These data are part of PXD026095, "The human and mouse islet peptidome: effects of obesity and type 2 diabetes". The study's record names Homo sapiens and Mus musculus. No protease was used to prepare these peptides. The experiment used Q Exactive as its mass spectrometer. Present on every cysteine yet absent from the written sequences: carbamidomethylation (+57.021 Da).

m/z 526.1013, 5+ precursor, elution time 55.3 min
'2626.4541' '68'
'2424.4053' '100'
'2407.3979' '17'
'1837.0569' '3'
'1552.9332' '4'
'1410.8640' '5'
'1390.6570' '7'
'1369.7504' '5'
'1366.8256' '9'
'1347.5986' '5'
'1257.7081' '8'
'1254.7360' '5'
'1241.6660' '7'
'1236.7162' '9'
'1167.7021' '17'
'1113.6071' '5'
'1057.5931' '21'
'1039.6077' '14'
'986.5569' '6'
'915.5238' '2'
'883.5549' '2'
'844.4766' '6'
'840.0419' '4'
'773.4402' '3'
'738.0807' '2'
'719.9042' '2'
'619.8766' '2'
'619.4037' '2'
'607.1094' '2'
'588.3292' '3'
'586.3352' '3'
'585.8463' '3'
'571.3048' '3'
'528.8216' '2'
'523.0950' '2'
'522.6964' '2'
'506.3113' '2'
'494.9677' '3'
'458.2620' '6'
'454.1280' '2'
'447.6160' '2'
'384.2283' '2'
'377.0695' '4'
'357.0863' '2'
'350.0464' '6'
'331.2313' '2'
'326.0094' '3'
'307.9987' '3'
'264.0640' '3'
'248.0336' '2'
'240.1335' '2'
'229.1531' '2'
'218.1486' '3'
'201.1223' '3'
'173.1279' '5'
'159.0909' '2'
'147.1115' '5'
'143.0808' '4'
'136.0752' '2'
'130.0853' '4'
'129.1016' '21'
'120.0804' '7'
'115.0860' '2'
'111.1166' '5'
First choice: SDPRLRQFLQKSLAAAAGKQELAK - 99%
Elemental formula: C115H196N36O34 | Precursor error: -0.5 ppm | Share of listed intensity explained: 67% | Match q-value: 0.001 | Neutral mass: 2625.470 Da | Residues the ladder does not order: S1-D2, P3-L9, G18-K19, Q20-E21
Assigned peaks:
* 115.0860 = int(AA-CO)
* 120.0804 = immonium F
* 129.1016 = y1-H2O
* 130.0853 = y1-NH3
* 143.0808 = int(AA)
* 147.1115 = y1
* 201.1223 = y2-NH3
* 218.1486 = y2
* 331.2313 = y3
* 458.2620 = y9 2+
* 522.6964 = parent-NH3 5+
* 571.3048 = y5-NH3
* 585.8463 = y12 2+
* 588.3292 = y5
* 773.4402 = y7
* 844.4766 = y8
* 915.5238 = y9
* 986.5569 = y10
* 1057.5931 = y11
* 1113.6071 = b9
* 1241.6660 = b10
* 1257.7081 = y13
* 1369.7504 = b11
* 2407.3979 = y22-NH3
* 2424.4053 = y22
* 2626.4541 = parent